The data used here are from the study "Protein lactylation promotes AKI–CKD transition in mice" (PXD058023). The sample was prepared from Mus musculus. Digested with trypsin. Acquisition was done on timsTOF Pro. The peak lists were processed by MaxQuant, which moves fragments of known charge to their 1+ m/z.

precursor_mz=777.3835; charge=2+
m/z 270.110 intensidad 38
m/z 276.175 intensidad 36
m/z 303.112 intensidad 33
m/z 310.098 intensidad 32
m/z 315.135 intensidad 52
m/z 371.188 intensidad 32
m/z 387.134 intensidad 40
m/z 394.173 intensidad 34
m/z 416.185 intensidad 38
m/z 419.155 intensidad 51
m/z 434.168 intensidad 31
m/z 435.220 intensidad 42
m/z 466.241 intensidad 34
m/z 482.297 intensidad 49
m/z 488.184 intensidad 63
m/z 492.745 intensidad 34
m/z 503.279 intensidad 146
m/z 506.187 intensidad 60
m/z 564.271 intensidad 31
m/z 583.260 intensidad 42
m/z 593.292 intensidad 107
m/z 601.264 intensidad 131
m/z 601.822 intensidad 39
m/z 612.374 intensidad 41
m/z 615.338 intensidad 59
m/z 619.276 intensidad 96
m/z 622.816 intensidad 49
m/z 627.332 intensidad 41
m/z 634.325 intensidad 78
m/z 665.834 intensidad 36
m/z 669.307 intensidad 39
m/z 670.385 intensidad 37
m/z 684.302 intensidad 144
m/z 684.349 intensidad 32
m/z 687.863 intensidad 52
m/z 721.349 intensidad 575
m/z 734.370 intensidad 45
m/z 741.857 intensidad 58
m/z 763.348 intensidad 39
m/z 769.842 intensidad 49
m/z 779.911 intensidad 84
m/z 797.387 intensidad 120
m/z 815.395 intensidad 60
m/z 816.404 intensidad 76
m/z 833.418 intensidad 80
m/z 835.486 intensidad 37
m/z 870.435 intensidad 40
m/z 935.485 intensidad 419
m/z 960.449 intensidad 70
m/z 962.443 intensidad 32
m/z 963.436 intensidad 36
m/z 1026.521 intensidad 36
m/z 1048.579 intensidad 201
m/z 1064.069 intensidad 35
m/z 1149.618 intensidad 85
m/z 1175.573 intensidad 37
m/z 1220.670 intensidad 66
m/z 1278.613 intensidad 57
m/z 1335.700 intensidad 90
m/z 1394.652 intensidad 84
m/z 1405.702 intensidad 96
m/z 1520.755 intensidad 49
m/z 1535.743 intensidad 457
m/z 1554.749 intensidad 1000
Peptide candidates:
* SMDATLK[hydroxyisobutyryl]SMNLEK (0.90)
Mass error: +3.1 ppm
Share of listed intensity explained: 39%
Cleavages seen: 10 of 12
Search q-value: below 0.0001
Stretches of unproven order: S1-M2, E12-K13
Labelled peaks: b4-H2O 387.134 | b5-H2O 488.184 | y4 503.279 | b5 506.187 | b10^2 583.260 | b6-H2O 601.264 | y10-H2O^2 601.822 | b6 619.276 | y5 634.325 | y6 721.349 | b7-H2O 815.395 | b7 833.418 | y7 935.485 | y8 1048.579 | y9 1149.618 | y10 1220.670 | b11 1278.613 | y11 1335.700